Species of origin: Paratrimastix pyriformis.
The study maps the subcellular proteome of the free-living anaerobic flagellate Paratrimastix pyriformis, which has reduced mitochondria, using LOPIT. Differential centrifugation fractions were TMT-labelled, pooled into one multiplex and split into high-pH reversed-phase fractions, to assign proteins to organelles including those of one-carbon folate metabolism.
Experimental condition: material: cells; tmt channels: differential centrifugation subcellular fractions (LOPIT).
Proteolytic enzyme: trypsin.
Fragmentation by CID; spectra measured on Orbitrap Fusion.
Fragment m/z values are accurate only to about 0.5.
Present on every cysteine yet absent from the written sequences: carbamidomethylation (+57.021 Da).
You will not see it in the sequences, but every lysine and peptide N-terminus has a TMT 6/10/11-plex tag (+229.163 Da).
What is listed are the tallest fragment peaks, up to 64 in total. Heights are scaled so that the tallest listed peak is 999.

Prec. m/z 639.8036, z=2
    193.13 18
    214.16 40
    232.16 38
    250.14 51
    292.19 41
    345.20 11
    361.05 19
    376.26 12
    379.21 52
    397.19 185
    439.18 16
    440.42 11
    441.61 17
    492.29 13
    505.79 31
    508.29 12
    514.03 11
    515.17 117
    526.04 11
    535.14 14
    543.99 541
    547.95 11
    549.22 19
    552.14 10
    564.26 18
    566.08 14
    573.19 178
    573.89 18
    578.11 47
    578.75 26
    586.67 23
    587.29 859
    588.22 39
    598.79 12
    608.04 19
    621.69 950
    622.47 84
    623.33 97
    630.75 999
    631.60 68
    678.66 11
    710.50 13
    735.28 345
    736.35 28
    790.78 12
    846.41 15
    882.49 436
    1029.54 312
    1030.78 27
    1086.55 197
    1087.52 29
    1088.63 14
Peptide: DFGWFFGSS
ID confidence: almost certain
Calculated mass: 1277.5920 Da
Precursor mass error: +0.5 ppm
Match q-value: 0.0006
Organism: Paratrimastix pyriformis
Observed mass: 1277.593 Da
Fragment ions: y2 = 193.13 | y3-H2O = 232.16 | y3 = 250.14 | y4-H2O = 379.21 | y4 = 397.19 | prec-H2O++ = 630.75 | b4 = 735.28 | b4 M+1 = 736.35 | b5 = 882.49 | b6 = 1029.54 | b7 = 1086.55 | b7 M+1 = 1087.52